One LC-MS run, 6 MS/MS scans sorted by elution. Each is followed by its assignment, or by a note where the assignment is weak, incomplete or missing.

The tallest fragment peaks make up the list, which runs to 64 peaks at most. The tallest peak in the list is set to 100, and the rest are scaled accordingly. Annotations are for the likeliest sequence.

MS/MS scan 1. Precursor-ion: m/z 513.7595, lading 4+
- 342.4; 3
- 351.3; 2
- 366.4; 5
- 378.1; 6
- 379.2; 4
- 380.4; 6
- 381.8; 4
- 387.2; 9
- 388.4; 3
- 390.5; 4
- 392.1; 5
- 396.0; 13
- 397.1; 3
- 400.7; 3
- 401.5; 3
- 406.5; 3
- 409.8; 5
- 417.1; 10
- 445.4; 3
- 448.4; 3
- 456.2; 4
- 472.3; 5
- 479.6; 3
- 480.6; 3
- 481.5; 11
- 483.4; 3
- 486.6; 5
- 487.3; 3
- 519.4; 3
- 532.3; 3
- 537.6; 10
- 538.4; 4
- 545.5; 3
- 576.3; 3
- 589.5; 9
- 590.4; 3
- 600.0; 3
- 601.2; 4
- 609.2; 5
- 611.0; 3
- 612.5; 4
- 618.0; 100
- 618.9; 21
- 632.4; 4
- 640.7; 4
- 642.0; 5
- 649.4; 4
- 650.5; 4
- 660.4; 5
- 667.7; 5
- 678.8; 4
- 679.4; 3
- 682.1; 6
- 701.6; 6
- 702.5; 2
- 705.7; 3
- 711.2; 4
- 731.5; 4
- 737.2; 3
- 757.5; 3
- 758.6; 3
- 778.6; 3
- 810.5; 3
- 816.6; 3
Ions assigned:
y(11)++: 618.0
y(8)++ or b(9)-NH3++: 481.5
y(7)++: 417.1
y(10)++: 589.5
y(5)+: 660.4
y(6)+: 731.5
b(5)+: 632.4
Proposed peptides:
  KKMEDSVGCLETAEEVKR (prob. 90%)

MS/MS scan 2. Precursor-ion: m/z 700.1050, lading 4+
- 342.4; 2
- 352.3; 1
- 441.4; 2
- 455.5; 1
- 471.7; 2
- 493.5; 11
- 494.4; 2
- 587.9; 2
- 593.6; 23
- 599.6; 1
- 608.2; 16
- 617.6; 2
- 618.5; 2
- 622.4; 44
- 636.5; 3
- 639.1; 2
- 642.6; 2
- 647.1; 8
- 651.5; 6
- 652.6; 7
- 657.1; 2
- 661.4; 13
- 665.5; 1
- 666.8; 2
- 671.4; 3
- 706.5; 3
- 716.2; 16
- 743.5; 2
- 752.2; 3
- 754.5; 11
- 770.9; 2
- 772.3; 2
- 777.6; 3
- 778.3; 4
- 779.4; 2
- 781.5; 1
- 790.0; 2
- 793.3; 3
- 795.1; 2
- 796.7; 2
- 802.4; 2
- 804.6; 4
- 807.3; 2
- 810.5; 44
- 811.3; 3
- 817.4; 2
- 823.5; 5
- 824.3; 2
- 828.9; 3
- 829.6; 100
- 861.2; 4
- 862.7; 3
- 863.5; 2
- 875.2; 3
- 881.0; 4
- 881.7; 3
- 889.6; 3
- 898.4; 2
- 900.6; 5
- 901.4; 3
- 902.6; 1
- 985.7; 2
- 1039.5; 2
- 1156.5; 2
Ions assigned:
b(7)+: 829.6
Proposed peptides:
  TLRDIETFYNTSIEEMPLNVADLI (prob. 60%)
  something unlisted (prob. 40%)

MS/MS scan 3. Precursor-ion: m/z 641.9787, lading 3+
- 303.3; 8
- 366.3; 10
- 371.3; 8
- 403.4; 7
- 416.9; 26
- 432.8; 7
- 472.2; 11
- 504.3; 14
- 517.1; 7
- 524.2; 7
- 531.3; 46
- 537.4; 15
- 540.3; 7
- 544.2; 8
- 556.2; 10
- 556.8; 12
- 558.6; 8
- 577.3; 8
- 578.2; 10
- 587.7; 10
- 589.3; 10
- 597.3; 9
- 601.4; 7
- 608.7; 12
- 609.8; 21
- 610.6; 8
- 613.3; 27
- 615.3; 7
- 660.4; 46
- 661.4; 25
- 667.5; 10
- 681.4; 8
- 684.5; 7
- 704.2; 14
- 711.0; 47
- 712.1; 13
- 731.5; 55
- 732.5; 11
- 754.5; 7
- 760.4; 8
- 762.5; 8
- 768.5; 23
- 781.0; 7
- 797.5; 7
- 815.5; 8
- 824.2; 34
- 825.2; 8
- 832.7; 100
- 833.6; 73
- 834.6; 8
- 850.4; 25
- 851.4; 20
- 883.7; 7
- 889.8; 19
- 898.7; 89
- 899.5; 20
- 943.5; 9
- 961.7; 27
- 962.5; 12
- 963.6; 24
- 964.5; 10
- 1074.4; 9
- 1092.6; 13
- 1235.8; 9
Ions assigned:
y(7)+: 832.7
y(16)++: 898.7
y(6)+: 731.5
y(13)++: 711.0
y(4)+: 531.3
y(5)+: 660.4
y(15)-H2O++: 824.2
y(8)+: 961.7
b(8)-H2O++ or y(7)++: 416.9
b(8)+: 850.4
y(5)+ 13C: 661.4
b(9)+: 963.6
y(14)++: 768.5
b(4)+: 504.3
b(10)+: 1092.6
y(8)+ 13C: 962.5
y(6)+ 13C: 732.5
y(12)++: 667.5
b(9)+ 13C: 964.5
y(6)++: 366.3
y(8)-H2O+: 943.5
b(11)++: 597.3
b(3)-H2O+: 371.3
y(2)+: 303.3
y(7)-NH3+: 815.5
Proposed peptides:
  KMEDSVGCLETAEEVKR (prob. 90%)

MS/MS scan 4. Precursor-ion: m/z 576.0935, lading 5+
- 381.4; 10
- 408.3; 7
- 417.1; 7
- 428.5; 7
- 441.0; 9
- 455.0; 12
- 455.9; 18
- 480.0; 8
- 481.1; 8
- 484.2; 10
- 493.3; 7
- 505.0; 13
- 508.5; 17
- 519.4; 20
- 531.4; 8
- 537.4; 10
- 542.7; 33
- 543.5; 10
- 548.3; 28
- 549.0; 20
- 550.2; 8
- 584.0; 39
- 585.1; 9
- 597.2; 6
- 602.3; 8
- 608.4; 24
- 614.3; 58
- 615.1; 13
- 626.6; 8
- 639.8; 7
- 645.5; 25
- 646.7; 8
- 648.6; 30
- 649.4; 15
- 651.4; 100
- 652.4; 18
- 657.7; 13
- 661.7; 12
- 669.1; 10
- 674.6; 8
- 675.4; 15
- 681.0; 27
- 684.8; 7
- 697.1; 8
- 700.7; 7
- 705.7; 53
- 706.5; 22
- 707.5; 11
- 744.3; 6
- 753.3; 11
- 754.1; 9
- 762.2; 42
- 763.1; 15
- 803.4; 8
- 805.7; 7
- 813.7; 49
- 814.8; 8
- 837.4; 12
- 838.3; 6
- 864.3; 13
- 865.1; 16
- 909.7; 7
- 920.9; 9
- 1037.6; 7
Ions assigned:
y(16)+++: 614.3
y(12)++: 705.7
y(14)++: 813.7
y(13)++: 762.2
y(10)++: 584.0
y(14)+++: 542.7
y(11)++: 648.6
y(9)++: 548.3
b(9)++: 519.4
y(13)+++: 508.5
y(15)++: 864.3
y(8)++: 505.0
b(7)+: 837.4
y(16)++: 920.9
y(7)+: 909.7
b(9)+: 1037.6
b(7)+ 13C: 838.3
Proposed peptides:
  FSKVEDMAELTCLNEASVLHNLKER (prob. 90%)

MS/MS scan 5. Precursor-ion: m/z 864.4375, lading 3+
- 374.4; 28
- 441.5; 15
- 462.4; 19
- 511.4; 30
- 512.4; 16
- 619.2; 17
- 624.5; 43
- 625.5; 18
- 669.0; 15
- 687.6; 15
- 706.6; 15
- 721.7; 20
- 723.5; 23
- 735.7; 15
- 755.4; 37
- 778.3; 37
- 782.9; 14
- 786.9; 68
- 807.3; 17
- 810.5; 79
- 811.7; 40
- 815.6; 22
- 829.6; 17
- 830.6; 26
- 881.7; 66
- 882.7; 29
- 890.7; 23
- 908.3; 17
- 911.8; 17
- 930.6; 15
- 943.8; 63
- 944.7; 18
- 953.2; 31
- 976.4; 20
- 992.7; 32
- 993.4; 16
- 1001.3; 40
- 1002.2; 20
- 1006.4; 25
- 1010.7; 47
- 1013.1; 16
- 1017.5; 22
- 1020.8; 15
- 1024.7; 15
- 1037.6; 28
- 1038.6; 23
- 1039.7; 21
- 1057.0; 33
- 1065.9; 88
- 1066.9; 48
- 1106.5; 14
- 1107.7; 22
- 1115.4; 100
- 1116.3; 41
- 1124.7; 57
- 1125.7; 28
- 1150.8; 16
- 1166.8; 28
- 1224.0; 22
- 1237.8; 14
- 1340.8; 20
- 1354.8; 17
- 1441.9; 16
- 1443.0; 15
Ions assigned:
y(20)++: 1115.4
y(19)++: 1065.9
y(7)+: 810.5
y(21)+++: 786.9
y(8)+: 881.7
y(17)++: 943.8
y(10)+: 1124.7
y(9)+: 1010.7
y(5)+: 624.5
y(18)++: 1001.3
y(14)++ or b(21)+++: 778.3
y(4)+: 511.4
y(8)+ 13C: 882.7
y(3)+: 374.4
b(9)+: 1037.6
y(10)+ 13C: 1125.7
b(21)++: 1166.8
y(6)+: 723.5
b(9)+ 13C: 1038.6
y(10)-NH3+: 1107.7
y(12)+: 1340.8
y(13)++: 721.7
b(4)+: 462.4
y(5)+ 13C: 625.5
b(12)+: 1354.8
y(13)+: 1441.9
y(13)+ 13C: 1443.0
y(8)++: 441.5
b(12)-H2O++: 669.0
y(6)-NH3+ or b(6)+: 706.6
y(11)+: 1237.8
Proposed peptides:
  FSKVEDMAELTCLNEASVLHNLK (prob. 90%)

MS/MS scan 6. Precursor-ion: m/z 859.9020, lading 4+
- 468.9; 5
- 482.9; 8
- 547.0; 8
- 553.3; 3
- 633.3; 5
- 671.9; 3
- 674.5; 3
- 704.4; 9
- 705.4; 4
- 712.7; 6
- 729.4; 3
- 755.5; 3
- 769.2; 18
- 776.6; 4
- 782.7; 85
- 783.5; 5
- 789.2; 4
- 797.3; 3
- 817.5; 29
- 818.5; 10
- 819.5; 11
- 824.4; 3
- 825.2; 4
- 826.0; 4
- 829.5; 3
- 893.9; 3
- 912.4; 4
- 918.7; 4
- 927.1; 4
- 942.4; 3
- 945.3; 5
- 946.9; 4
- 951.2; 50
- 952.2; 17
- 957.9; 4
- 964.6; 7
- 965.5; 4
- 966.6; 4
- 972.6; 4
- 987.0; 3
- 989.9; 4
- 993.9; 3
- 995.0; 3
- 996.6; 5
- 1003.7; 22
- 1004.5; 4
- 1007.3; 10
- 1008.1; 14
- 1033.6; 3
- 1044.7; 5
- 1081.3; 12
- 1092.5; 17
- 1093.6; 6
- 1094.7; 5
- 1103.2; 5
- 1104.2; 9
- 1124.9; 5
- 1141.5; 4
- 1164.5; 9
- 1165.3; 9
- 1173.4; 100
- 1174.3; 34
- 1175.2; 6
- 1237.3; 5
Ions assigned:
y(21)++: 1173.4
y(21)+++: 782.7
y(17)++: 951.2
b(7)+: 817.5
b(13)++: 769.2
b(9)+: 1092.5
y(19)++: 1081.3
b(7)+ 13C: 818.5
y(18)++: 1007.3
b(6)+: 704.4
b(9)++: 547.0
b(8)++: 482.9
b(8)+: 964.6
b(9)+ 13C: 1093.6
y(22)++: 1237.3
b(5)+: 633.3
b(8)+ 13C: 965.5
b(6)+ 13C: 705.4
y(6)+: 755.5
Proposed peptides:
  FRCPEALFQPSFLGMESCGIHETTFNSIM[+15.9949]K (prob. 75%)
  FRCPEALFQPSFLGM[+15.9949]ESCGIHETTFNSIMK (prob. 10%)
The peaks do not settle the modification site.

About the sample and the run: The sample comes from Homo sapiens. Affinity purification-mass spectrometry was used to map the HMGB1 interactome in prostate (PC-3) and ovarian (SKOV-3) cancer cell lines, from whole cell lysates and from nuclear and cytoplasmic extracts, each with an isotype IgG control. A THOC5 immunoprecipitation from PC-3 cells tested the link between the THOC and septin complexes. Experimental condition: material: cancer cells. Proteins were digested with trypsin. Instrument = LTQ Orbitrap Velos; fragmentation = CID. Fragment masses are of low resolution, good to about 0.5 m/z.